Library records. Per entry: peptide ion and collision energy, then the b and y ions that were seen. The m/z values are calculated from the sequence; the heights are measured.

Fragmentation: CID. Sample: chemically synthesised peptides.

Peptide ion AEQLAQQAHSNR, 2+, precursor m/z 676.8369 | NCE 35
201.087 4 b2
289.162 8 y2
329.146 25 b3
376.194 48 y3
420.707 1 y7^2+
442.230 15 b4
456.226 5 y8^2+
489.244 1 b9^2+
513.253 100 y4
513.267 100 b5
576.797 31 y10^2+
584.290 51 y5
641.318 17 y11^2+
641.325 17 b6
712.349 47 y6
769.384 9 b7
840.407 89 y7
840.421 89 b8
911.444 71 y8
977.480 38 b9
1024.528 22 y9
1064.512 11 b10
1152.587 4 y10
1178.555 5 b11

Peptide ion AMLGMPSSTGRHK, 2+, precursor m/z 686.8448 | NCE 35
203.085 1 b2
284.172 2 y2
316.169 2 b3
343.191 1 y6^2+
373.190 10 b4
386.707 1 y7^2+
435.233 11 y8^2+
440.273 1 y3
497.294 3 y4
500.753 4 y9^2+
504.231 9 b5
529.264 10 y10^2+
545.263 1 b11^2+
585.806 26 y11^2+
598.342 4 y5
601.284 3 b6
613.792 9 b12^2+
651.326 5 y12^2+
688.316 1 b7
772.406 4 y7
775.348 1 b8
869.459 100 y8
876.395 1 b9
933.417 1 b10
1000.499 3 y9
1057.521 9 y10
1089.518 5 b11
1170.605 3 y11
1226.577 5 b12

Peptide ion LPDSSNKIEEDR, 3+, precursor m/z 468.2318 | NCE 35
175.119 4 y1
210.098 1 y3^2+
211.144 4 b2
274.619 1 y4^2+
290.146 4 y2
326.171 2 b3
331.161 4 y5^2+
371.690 3 b7^2+
395.209 2 y6^2+
413.203 3 b4
419.188 10 y3
428.232 4 b8^2+
452.230 4 y7^2+
492.753 2 b9^2+
495.746 3 y8^2+
500.235 2 b5
539.262 15 y9^2+
548.231 13 y4
557.275 1 b10^2+
596.776 51 y10^2+
614.278 2 b6
645.302 100 y11^2+
661.315 4 y5
742.373 4 b7
789.410 1 y6
855.457 1 b8
903.453 1 y7

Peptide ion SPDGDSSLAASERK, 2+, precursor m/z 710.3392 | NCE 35
300.119 6 b3
303.214 12 y2
357.140 4 b4
387.727 1 y7^2+
431.243 1 y8^2+
432.257 5 y3
472.167 34 b5
474.759 17 y9^2+
519.289 32 y4
532.273 3 y10^2+
559.199 6 b6
560.783 100 y11^2+
590.326 38 y5
618.297 76 y12^2+
637.286 12 b13^2+
646.231 23 b7
661.363 55 y6
666.823 29 y13^2+
759.316 6 b8
774.447 22 y7
830.353 6 b9
861.479 26 y8
901.390 6 b10
948.511 63 y9
988.422 1 b11
1063.538 7 y10
1117.464 5 b12
1120.559 25 y11
1235.586 12 y12
1273.566 5 b13
1332.639 1 y13

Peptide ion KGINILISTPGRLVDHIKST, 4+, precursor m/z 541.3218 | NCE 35
168.100 1 y3^2+
186.124 1 b2
207.098 1 y2
207.129 1 b4^2+
234.126 1 y6^3+
267.148 2 y7^3+
293.171 4 y5^2+
299.208 2 b3
320.213 9 b6^2+
335.193 3 y3
350.685 2 y6^2+
376.755 3 b7^2+
400.219 1 y7^2+
408.235 32 y11^3+
413.251 8 b4
417.591 3 b12^3+
420.271 6 b8^2+
448.277 9 y4
455.286 5 b13^3+
456.761 3 y8^2+
470.928 17 y13^3+
488.308 9 b14^3+
508.623 15 y14^3+
519.321 16 b10^2+
526.335 48 b5
526.651 48 b15^3+
546.318 1 y15^3+
563.322 4 y10^2+
572.337 5 b16^3+
585.336 11 y5
611.849 65 y11^2+
622.027 9 y17^3+
625.883 5 b12^2+
639.419 45 b6
652.730 7 b18^3+
662.373 23 y12^2+
678.728 9 y19^3+
681.741 20 b19^3+
682.425 19 b13^2+
700.362 8 y6
705.889 100 y13^2+
752.503 74 b7
762.431 69 y14^2+
789.472 10 b15^2+
799.431 2 y7
818.973 8 y15^2+
839.535 4 b8
858.002 1 b16^2+
875.515 1 y16^2+
912.515 2 y8
914.544 3 b17^2+
932.536 2 y17^2+
940.583 4 b9
978.591 1 b18^2+
989.078 1 y18^2+
1017.589 1 y19^2+
1037.635 1 b10
1068.616 1 y9
1094.657 1 b11
1222.690 1 y11
1323.738 1 y12

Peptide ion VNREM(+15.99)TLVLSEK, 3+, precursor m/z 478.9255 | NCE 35
147.113 3 y1
182.097 1 y3^2+
214.119 4 b2
238.639 1 y4^2+
250.135 1 b4^2+
276.155 5 y2
288.174 7 y5^2+
323.652 7 b5^2+
344.716 4 y6^2+
363.187 16 y3
370.220 5 b3
374.176 10 b6^2+
395.239 7 y7^2+
430.718 50 b7^2+
468.757 2 y8^2+
476.271 4 y4
499.262 3 b4
533.278 3 y9^2+
536.795 5 b9^2+
575.340 100 y5
580.311 4 b10^2+
611.329 18 y10^2+
644.832 7 b11^2+
646.298 7 b5
668.350 54 y11^2+
688.424 12 y6
747.345 7 b6
789.472 6 y7
860.429 9 b7
936.507 1 y8
959.498 1 b8
1072.582 1 b9
1159.614 1 b10

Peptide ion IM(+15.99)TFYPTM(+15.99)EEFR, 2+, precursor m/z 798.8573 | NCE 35
261.127 5 b2
322.187 3 y2
362.174 5 b3
414.681 1 y6^2+
451.230 1 y3
463.208 4 y7^2+
509.243 8 b4
544.740 2 y8^2+
580.273 3 y4
618.274 1 y9^2+
668.798 1 y10^2+
672.306 16 b5
727.308 2 y5
742.315 3 y11^2+
769.359 1 b6
828.356 2 y6
870.407 1 b7
925.408 100 y7
1017.442 1 b8
1088.472 46 y8
1146.485 1 b9
1235.540 11 y9
1275.527 2 b10
1336.588 26 y10
1422.596 1 b11
1483.623 1 y11

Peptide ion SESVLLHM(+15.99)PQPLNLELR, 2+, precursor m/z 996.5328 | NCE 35
288.203 2 y2
304.114 1 b3
403.182 1 b4
417.246 2 y3
457.226 1 b8^2+
491.788 1 y8^2+
516.266 3 b5
530.330 3 y4
540.314 1 y9^2+
613.832 1 y10^2+
618.308 1 b11^2+
629.350 2 b6
644.373 4 y5
674.850 1 b12^2+
682.361 12 y11^2+
757.457 1 y6
766.409 22 b7
788.414 1 b14^2+
795.445 7 y13^2+
844.979 3 y14^2+
854.509 20 y7
888.495 20 y15^2+
909.477 1 b16^2+
913.445 39 b8
953.017 1 y16^2+
982.568 2 y8
1010.498 1 b9
1079.621 100 y9
1138.556 9 b10
1226.656 29 y10
1235.609 1 b11
1348.693 2 b12
1363.715 23 y11
1462.736 2 b13
1476.799 6 y12
1575.820 2 b14
1589.883 2 y13
1704.863 4 b15
1817.947 2 b16

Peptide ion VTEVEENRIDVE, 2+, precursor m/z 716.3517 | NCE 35
201.123 1 b2
247.129 13 y2
330.166 7 b3
362.156 8 y3
373.196 1 y6^2+
429.234 8 b4
437.717 1 y7^2+
475.240 10 y4
479.235 6 b8^2+
502.238 1 y8^2+
535.777 3 b9^2+
558.277 6 b5
593.291 100 b10^2+
616.294 6 y10^2+
631.341 8 y5
642.825 75 b11^2+
666.818 2 y11^2+
687.320 4 b6
745.384 14 y6
801.362 3 b7
874.427 20 y7
957.464 29 b8
1003.469 28 y8
1070.548 48 b9
1102.537 13 y9
1185.575 51 b10
1231.580 8 y10
1284.643 11 b11
1332.628 1 y11

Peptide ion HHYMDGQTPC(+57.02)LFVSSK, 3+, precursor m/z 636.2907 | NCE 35
234.145 2 y2
275.125 4 b2
284.160 1 y5^2+
285.118 1 b4^2+
321.177 9 y3
342.632 1 b5^2+
371.142 1 b6^2+
420.245 5 y4
435.172 18 b7^2+
438.188 2 b3
469.244 100 y8^2+
485.695 76 b8^2+
519.768 15 y9^2+
534.222 1 b9^2+
567.314 6 y5
569.229 5 b4
583.797 1 y10^2+
612.308 3 y11^2+
614.237 9 b10^2+
669.822 1 y12^2+
670.779 5 b11^2+
680.398 5 y6
684.256 6 b5
735.342 3 y13^2+
741.277 4 b6
744.313 10 b12^2+
793.848 15 b13^2+
837.364 3 b14^2+
840.428 6 y7
869.336 13 b7
937.481 66 y8
970.384 28 b8
1038.529 7 y9
1067.436 1 b9

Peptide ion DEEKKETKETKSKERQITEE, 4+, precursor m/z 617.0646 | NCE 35
245.077 13 b2
277.103 4 y2
287.471 1 b7^3+
315.658 1 b5^2+
330.170 1 b8^3+
373.184 3 b9^3+
374.119 6 b3
378.151 5 y3
380.180 2 b6^2+
388.201 1 y6^2+
430.703 1 b7^2+
449.565 1 b11^3+
450.240 3 y11^3+
452.722 1 y7^2+
491.235 2 y4
493.255 3 y12^3+
502.214 3 b4
521.274 26 b13^3+
535.953 7 y13^3+
559.272 13 b9^2+
564.288 23 b14^3+
609.796 1 b10^2+
612.650 1 y15^3+
619.293 1 y5
624.333 3 y10^2+
630.309 9 b5
655.348 17 y16^3+
659.008 11 b16^3+
673.844 22 b11^2+
674.857 39 y11^2+
717.360 10 b12^2+
730.385 100 b18^3+
739.378 62 y12^2+
741.061 91 y18^3+
759.352 55 b6
775.394 14 y6
781.407 18 b13^2+
784.075 2 y19^3+
803.426 6 y13^2+
845.928 12 b14^2+
853.950 9 y14^2+
860.400 4 b7
904.437 10 y7
918.471 4 y15^2+
923.979 1 b15^2+
982.518 6 y16^2+
988.008 1 b16^2+
988.495 4 b8
1032.532 2 y8
1044.550 2 b17^2+
1046.566 1 y17^2+
1111.087 1 y18^2+
1117.537 3 b9
1119.564 4 y9
1159.595 1 b19^2+
1175.608 1 y19^2+
1218.585 1 b10
1247.659 1 y10
1346.680 1 b11
1348.707 1 y11
1477.749 1 y12
1561.807 1 b13
1690.849 1 b14